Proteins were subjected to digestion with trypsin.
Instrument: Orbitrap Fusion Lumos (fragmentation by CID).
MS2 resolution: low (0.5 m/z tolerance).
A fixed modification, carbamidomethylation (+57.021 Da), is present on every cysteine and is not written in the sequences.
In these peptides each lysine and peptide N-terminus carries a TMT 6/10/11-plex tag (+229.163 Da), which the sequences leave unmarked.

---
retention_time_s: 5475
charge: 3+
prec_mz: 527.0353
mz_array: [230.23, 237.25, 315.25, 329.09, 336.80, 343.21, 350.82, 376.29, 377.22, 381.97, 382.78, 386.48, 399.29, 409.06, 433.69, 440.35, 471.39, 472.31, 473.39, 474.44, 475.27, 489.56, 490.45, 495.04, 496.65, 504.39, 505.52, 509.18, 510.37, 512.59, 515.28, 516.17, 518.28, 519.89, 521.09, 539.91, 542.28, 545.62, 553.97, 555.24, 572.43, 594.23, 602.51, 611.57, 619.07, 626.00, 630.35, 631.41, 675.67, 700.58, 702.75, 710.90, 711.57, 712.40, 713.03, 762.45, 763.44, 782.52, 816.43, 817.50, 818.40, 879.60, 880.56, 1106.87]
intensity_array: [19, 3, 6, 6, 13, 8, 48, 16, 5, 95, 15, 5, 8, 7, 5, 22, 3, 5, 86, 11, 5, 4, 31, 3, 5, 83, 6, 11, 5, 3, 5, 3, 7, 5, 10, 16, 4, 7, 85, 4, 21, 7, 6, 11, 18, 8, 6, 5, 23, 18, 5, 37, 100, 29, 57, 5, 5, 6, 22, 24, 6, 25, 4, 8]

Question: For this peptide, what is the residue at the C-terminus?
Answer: Residue: lysine (K).

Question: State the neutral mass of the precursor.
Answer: Multiplying (m/z − 1.00728) by 3 gives a neutral mass of 1578.084 Da.

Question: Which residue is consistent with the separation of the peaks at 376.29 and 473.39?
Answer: The distance between the peaks is 97.10, which fits the residue mass of proline (P), 97.05.

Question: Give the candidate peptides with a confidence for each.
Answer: LKPPIVPK
P(correct): 99%

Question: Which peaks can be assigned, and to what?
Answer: y1 +K at 376.29; y2 +P at 473.39; y2^2 at 237.25; y3 +V at 572.43; y5 +PI at 782.52; y6 +P at 879.60; y6^2 at 440.35; y7^2 +K at 619.07; b2 +LK at 700.58; b2^2 at 350.82; b3^2 +P at 399.29; b5^2 +PI at 504.39; b6 +V at 1106.87; b6^2 at 553.97; b7^2 +P at 602.51; a1 at 315.25; prec-H2O^3 at 521.09; y1 13C at 377.22; y2 13C at 474.44; y6 13C at 880.56

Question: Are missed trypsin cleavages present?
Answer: No.

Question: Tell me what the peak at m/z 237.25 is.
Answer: m/z 237.25 corresponds to y2^2, i.e. the last 2 residues (PK), charge 2+.